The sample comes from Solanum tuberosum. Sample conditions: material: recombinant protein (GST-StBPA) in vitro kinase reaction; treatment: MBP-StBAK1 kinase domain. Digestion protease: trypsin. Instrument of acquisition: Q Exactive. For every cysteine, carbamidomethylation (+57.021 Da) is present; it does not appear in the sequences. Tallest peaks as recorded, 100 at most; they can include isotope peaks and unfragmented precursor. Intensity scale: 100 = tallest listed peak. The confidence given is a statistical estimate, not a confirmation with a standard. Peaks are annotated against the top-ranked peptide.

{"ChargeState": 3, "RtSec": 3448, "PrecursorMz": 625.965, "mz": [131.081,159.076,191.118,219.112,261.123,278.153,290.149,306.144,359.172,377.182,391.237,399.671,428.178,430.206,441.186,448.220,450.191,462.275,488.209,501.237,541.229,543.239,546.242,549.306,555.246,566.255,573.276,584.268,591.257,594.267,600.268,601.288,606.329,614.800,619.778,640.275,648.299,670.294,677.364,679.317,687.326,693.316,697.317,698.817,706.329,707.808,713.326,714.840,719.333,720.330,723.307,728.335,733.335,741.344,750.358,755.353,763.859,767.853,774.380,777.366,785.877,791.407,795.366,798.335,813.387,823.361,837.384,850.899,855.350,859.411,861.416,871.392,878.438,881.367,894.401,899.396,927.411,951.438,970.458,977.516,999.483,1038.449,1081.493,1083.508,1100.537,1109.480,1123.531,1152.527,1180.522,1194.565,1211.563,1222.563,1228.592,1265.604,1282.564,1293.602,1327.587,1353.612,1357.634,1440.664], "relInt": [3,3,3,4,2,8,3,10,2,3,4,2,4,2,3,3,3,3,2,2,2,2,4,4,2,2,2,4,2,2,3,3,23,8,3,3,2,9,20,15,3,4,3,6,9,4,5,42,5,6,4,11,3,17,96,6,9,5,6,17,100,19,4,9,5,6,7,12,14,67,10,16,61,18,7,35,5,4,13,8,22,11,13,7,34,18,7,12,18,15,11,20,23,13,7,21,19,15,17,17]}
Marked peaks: -
Ranked matches: unidentified
Precursor neutral mass: 1874.873 Da